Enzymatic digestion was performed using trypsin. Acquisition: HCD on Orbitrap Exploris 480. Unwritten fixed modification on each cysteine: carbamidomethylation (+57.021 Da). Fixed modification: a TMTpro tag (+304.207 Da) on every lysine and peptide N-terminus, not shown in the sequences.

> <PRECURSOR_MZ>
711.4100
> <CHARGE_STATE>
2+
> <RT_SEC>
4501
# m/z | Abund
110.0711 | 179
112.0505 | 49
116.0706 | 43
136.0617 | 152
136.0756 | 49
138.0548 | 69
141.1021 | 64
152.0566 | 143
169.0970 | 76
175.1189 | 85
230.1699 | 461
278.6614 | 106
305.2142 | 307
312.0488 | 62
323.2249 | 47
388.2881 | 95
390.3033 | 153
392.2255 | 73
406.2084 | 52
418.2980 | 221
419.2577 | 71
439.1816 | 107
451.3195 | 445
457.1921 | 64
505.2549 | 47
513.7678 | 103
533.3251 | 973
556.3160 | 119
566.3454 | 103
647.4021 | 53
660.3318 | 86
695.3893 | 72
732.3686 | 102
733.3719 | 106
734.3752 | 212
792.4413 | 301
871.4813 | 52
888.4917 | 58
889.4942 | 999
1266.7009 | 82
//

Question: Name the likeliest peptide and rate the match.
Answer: LDPPEDK (0.99)

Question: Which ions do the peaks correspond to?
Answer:
ion	m/z
y(1)+	451.3195
y(2)+	566.3454
y(3)+	695.3893
y(4)+	792.4413
y(5)+	889.4942
b(1)+	418.2980
b(2)+	533.3251
y(5)-H2O+	871.4813
a(1)+	390.3033
int DPPE	439.1816
tag ion	305.2142

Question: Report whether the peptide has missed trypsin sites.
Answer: The peptide contains none.

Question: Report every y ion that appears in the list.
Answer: y1, y2, y3, y4 and y5.